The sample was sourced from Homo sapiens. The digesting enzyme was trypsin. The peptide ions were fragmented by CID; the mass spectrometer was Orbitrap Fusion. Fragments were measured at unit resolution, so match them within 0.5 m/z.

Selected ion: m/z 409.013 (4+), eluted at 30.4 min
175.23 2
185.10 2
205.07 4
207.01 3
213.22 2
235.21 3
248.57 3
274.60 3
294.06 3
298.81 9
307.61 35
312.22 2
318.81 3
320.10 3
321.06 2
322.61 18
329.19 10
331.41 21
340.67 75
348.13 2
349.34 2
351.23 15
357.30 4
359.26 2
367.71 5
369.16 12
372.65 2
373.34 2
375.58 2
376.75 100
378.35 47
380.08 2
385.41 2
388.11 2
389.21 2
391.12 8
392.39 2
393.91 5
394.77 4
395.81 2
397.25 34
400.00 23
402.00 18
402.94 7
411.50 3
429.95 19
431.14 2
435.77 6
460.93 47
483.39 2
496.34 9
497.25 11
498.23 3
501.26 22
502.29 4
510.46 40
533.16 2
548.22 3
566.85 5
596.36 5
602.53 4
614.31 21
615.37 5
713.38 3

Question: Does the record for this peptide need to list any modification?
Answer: Yes, namely a TMT 6/10/11-plex tag on the N-terminus and a TMT 6/10/11-plex tag on K1.

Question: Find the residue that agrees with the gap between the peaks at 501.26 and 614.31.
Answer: The interval measures 113.05 and matches leucine or isoleucine (L/I), residue mass 113.08.

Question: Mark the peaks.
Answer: 175.23 [y(1)]; 329.19 [y(3)]; 501.26 [y(5)]; 614.31 [y(6)]; 307.61 [y(6)²⁺]; 713.38 [y(7)]; 357.30 [y(7)²⁺]; 460.93 [b(4)²⁺]; 510.46 [b(5)²⁺]; 340.67 [b(5)³⁺]; 378.35 [b(6)³⁺]; 298.81 [y(6)-H2O²⁺]; 502.29 [y(5) isotope]; 615.37 [y(6) isotope]

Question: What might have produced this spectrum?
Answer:
- [TMT6plex]-K[TMT6plex]PHVVIATPGR (firm, 99%)

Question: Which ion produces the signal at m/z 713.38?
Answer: The ion y(7) accounts for m/z 713.38: the last 7 residues (VIATPGR), charge 1+.

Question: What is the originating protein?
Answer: Probable ATP-dependent RNA helicase DDX49 (DDX49, Q9Y6V7), residues 120 to 130.

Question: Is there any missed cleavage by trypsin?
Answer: Count: 0.